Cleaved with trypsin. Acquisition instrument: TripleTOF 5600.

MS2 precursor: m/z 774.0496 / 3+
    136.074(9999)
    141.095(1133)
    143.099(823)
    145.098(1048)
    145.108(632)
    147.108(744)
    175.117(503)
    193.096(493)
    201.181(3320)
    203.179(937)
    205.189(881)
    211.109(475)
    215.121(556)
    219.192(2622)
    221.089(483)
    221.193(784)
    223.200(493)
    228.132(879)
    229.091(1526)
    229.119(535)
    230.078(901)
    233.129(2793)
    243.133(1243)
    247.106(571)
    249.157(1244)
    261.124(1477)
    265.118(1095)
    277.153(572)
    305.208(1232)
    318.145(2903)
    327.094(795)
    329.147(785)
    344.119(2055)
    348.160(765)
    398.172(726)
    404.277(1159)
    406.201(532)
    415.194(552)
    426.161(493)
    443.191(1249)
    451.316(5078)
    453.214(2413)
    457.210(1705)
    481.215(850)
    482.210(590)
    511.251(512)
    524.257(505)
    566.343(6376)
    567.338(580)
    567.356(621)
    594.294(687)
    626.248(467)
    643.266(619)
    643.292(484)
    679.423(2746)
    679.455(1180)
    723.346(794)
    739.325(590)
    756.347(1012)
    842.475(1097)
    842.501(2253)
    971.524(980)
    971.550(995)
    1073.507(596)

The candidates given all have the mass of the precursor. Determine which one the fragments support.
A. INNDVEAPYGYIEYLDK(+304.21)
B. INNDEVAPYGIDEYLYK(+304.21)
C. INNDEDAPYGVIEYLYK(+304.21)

(A)

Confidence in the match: 99%
Assigned peaks: 136.07 [immonium Y], 211.11 [b2-NH3], 228.13 [b2], 318.15 [internal PYG], 344.12 [internal NND], 451.32 [y1], 457.21 [b4], 566.34 [y2], 594.29 [internal PYGYI], 679.42 [y3], 739.33 [b7-NH3], 756.35 [b7], 842.50 [y4], 971.52 [y5], 1073.51 [b10]